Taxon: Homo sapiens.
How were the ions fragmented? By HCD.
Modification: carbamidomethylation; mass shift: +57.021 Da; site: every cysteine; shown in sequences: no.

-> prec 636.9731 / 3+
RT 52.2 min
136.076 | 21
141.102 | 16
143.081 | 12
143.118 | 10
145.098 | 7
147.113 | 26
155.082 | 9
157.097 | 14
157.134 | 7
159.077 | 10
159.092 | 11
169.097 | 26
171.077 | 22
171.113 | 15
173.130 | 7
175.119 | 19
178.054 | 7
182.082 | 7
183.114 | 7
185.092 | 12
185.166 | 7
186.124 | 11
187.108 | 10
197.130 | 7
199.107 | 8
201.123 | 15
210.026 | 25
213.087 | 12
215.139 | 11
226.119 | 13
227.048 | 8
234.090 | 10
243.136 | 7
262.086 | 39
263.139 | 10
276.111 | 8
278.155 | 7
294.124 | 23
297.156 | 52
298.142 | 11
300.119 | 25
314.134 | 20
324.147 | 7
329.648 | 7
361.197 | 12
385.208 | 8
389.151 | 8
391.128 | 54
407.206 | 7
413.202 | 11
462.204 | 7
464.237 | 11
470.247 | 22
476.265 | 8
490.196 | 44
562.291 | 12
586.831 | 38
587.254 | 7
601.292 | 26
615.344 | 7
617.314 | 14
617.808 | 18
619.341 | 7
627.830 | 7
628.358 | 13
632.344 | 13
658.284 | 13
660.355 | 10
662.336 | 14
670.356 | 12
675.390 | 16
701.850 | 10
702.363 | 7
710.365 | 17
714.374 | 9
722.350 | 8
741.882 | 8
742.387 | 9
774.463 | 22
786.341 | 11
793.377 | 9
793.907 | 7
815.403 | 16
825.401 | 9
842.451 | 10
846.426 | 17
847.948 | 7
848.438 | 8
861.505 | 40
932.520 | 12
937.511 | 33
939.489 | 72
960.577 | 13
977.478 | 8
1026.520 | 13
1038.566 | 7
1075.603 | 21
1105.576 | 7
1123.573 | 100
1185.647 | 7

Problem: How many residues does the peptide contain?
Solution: The peptide is 16 residues long.

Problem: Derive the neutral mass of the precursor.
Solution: It is 1907.897 Da, since (m/z − 1.00728) × 3 gives that value.

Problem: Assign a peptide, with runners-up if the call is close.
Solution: TCEVPAQPSPQIHWMK
Conf.: 99%
Lower-ranked matches: none

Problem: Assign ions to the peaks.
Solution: {"147.11": "y1", "159.09": "imm(W)", "234.09": "a2", "262.09": "b2", "278.16": "y2", "297.16": "int PAQ", "389.15": "int CEV", "391.13": "b3", "462.20": "a4", "464.24": "y3", "470.25": "y7²⁺", "476.27": "int PQIH", "490.20": "b4", "562.29": "y9²⁺", "587.25": "b5", "601.29": "y4", "617.31": "y10-H2O²⁺", "617.81": "y10-NH3²⁺", "658.28": "b6", "701.85": "y12-NH3²⁺", "710.37": "y12²⁺", "714.37": "y5", "786.34": "b7", "793.38": "int PQIHWM", "825.40": "y6-NH3", "939.49": "y7", "1026.52": "y8", "1123.57": "y9"}